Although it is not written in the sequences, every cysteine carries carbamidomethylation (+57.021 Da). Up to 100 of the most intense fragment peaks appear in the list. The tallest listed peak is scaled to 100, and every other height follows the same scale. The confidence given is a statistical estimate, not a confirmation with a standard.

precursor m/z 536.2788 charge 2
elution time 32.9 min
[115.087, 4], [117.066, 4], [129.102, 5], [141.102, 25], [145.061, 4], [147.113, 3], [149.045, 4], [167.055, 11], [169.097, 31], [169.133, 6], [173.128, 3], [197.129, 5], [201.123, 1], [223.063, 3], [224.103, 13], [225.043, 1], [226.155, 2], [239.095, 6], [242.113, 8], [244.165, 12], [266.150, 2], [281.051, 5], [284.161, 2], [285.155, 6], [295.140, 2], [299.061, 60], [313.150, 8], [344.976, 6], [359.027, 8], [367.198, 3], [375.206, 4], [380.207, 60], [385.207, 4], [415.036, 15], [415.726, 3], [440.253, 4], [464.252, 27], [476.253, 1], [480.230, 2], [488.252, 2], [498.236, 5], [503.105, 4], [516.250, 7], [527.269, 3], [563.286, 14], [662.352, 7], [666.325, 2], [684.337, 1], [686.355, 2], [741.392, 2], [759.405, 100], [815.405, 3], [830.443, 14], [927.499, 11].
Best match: GSPAPVSTMPK (0.99)
Mods: none
Molecular formula: C46H78N12O15S
Monoisotopic mass: 1070.5430 Da
Precursor mass error: +0.0 ppm
Bond coverage: 9 of 10
Observed mass: 1070.543 Da
Order not fixed by the main ion series: G1-S2
Labelled peaks: y7 (759.405), y7^2 (380.207), PA internal (169.097), y9^2 (464.252), PA-CO internal (141.102), y5 (563.286), y8 (830.443), b3-H2O (224.103), y2 (244.165), y9 (927.499), b4 (313.150), b3 (242.113), PVSTM internal (516.250), y6 (662.352), PV-CO internal (169.133), a4 (285.155), y1-H2O (129.102), PV internal (197.129), b2 (145.061), PVST internal (385.207), a2 (117.066), y3 (375.206), y1 (147.113), p-H2O^2 (527.269), y8^2 (415.726), b4-H2O (295.140), y2-H2O (226.155), PAP internal (266.150), PVS internal (284.161), y7-H2O (741.392), y4 (476.253)

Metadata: Sample species: Homo sapiens. Fragmentation by HCD.